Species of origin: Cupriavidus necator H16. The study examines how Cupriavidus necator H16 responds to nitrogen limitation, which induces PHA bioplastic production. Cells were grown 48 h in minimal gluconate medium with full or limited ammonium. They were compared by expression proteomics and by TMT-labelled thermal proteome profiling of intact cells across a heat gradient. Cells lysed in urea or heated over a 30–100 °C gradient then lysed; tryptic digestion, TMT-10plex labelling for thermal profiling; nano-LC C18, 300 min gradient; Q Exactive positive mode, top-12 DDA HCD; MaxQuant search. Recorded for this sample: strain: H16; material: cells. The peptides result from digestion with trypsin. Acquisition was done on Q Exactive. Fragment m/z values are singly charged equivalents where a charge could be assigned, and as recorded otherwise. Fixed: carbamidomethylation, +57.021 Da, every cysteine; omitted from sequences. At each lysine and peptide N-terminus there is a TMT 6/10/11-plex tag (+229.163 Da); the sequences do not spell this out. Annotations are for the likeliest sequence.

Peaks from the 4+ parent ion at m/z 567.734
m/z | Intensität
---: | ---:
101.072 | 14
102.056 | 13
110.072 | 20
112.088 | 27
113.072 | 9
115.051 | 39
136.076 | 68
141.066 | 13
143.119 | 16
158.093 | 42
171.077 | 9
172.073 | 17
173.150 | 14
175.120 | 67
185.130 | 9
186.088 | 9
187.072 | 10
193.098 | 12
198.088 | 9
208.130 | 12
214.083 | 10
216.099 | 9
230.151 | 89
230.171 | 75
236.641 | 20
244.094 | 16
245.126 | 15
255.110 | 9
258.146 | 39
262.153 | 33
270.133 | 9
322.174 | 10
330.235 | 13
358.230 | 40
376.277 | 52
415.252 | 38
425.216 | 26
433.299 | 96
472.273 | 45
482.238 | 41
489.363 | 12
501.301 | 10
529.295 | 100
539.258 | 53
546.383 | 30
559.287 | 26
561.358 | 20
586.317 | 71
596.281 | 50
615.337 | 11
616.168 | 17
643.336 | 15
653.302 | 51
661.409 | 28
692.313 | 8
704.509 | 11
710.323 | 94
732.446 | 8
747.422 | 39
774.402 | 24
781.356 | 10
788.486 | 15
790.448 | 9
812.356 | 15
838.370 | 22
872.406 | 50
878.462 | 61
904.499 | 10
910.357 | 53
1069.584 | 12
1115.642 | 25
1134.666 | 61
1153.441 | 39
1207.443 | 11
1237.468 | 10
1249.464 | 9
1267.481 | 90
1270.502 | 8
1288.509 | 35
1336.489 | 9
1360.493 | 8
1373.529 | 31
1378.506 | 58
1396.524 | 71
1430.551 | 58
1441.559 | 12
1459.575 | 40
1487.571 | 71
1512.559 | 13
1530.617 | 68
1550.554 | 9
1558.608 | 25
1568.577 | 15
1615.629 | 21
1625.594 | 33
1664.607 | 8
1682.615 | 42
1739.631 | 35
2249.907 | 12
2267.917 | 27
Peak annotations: 175.120 (y1), 262.153 (y2), 425.216 (y3), 482.238 (y4), 539.258 (y5), 270.133 (y5^2+), 596.281 (y6), 653.302 (y7), 710.323 (y8), 781.356 (y9), 1396.524 (y16), 1568.577 (y18), 1625.594 (y19), 1682.615 (y20), 1739.631 (y21), 358.230 (b1), 415.252 (b2), 472.273 (b3), 529.295 (b4), 586.317 (b5), 643.336 (b6), 872.406 (b9), 1153.441 (b12), 1373.529 (b14), 1430.551 (b15), 1487.571 (b16), 1558.608 (b17), 1615.629 (b18), 158.093 (y1-NH3), 245.126 (y2-NH3), 692.313 (y8-H2O), 1378.506 (y16-H2O), 1550.554 (y18-H2O), 1664.607 (y20-H2O), 330.235 (a1), 501.301 (a4), 1459.575 (a16), 1530.617 (a17), 2267.917 (parent), 115.051 (int. GG), 172.073 (int. GGG), 186.088 (int. GGA), 101.072 (imm Q), 112.088 (imm R-NH3), 136.076 (imm Y), 230.171 (tag ion)
Match: QGGGGGGGDEGGYGGGAGGGGGYSR, carrying a calcium ion in place of two protons (+37.947 Da) at an undetermined site (90%)
Protein: Single-stranded DNA-binding protein (ssb, A0A367PKY3)
Position in protein: 112-136
Taxon: Cupriavidus necator
Neutral mass: 2266.907 Da